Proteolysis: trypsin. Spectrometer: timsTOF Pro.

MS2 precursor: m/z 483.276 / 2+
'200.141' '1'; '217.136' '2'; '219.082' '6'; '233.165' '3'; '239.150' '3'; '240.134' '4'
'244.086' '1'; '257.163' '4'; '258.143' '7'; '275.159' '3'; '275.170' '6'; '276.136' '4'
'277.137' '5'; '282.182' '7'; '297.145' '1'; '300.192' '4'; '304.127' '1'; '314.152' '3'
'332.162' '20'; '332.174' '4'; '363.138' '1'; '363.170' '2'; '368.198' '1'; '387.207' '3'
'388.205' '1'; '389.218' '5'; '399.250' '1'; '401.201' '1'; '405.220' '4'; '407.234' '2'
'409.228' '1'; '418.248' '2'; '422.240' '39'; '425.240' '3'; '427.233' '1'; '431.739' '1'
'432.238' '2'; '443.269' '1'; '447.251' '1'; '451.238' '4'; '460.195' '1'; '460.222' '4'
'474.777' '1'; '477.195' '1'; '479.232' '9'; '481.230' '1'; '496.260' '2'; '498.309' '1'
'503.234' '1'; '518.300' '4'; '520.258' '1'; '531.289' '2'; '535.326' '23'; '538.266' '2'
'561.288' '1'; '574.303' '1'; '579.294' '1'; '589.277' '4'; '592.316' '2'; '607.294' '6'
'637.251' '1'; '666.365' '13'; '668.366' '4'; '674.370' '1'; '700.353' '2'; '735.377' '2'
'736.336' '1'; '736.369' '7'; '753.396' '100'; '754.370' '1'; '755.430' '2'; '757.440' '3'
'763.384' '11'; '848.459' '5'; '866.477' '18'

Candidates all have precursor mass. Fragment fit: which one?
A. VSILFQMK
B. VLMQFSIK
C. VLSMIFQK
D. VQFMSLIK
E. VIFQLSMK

VLSMIFQK (C).

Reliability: 0.99
Fragment matches: 219.082 (int SM), 257.163 (y2-H2O), 258.143 (y2-NH3), 275.170 (y2), 276.136 (int FQ), 282.182 (b3-H2O), 300.192 (b3), 314.152 (int LSM-H2O), 332.162 (int LSM), 368.198 (y6-H2O^2), 389.218 (int IFQ), 422.240 (y3), 479.232 (int SMIF), 518.300 (y4-NH3), 520.258 (int MIFQ), 535.326 (y4), 666.365 (y5), 736.369 (y6-NH3), 753.396 (y6), 866.477 (y7)